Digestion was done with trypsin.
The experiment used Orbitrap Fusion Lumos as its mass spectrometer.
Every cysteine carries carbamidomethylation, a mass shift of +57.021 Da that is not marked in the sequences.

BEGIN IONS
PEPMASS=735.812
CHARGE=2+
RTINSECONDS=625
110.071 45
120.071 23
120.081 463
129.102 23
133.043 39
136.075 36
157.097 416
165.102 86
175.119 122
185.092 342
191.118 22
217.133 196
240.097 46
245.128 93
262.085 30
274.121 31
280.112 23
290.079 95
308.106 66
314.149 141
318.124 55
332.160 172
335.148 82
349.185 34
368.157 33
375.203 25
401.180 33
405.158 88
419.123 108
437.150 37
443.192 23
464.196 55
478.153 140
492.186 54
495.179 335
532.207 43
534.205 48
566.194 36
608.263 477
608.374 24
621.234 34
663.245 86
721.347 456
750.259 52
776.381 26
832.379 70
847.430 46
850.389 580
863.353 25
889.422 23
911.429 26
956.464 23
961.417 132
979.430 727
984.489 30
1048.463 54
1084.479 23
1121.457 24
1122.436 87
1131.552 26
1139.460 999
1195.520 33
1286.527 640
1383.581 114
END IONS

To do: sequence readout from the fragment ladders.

From precursor m/z 735.812 and charge 2+, the neutral mass comes to 1469.609 Da.

y ions read from the C-terminal end; the starting point is water plus a proton (19.018):
y1 175.119: +156.101 = R
y2 335.148: +160.029 = C(+57.02)
y3 495.179: +160.031 = C(+57.02)
y4 608.263: +113.084 = L/I
y5 721.347: +113.084 = L/I
y6 850.389: +129.042 = E
y7 979.430: +129.041 = E
y8 1139.460: +160.030 = C(+57.02)
y9 1286.527: +147.067 = F
y10 1383.581: +97.054 = P
Whole peptide (MH+) minus the last y ion: 87.04 = S

b series read N-terminus first; origin at a proton (1.007):
b2 185.092: +184.085 = possibly P + S
b3 332.160: +147.068 = F
b4 492.186: +160.026 = C(+57.02)
b5 621.234: +129.048 = E
b7 863.353: +242.119 = possibly E + L/I, or K + N, or N + Q

So the match is SPFCEEIICCR, and its mass works out to 1469.610 Da. The steps do not tell L from I, so the letters chosen there are not shown by the ladders.

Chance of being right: 0.99
Labelled peaks: y8 = 1139.460 | y7 = 979.430 | y9 = 1286.527 | y6 = 850.389 | y4 = 608.263 | Imm-F = 120.081 | y5 = 721.347 | a2 = 157.097 | b2 = 185.092 | y3 = 495.179 | int PF-CO = 217.133 | b3 = 332.160 | b3-H2O = 314.149 | y3-NH3 = 478.153 | y7-H2O = 961.417 | y1 = 175.119 | y10 = 1383.581 | int CEE = 419.123 | int CE = 290.079 | int PF = 245.128 | int PFC = 405.158 | y8-NH3 = 1122.436 | int PFCEE = 663.245 | y2 = 335.148 | y6-H2O = 832.379 | int FC = 308.106 | y2-NH3 = 318.124 | a4 = 464.196 | b4 = 492.186 | int CEEI = 532.207 | Imm-C(cam) = 133.043 | int FCE = 437.150 | int FCEE = 566.194 | b5 = 621.234 | int IC = 274.121 | int CE-CO = 262.085 | b7 = 863.353 | y8-H2O = 1121.457 | int FC-CO = 280.112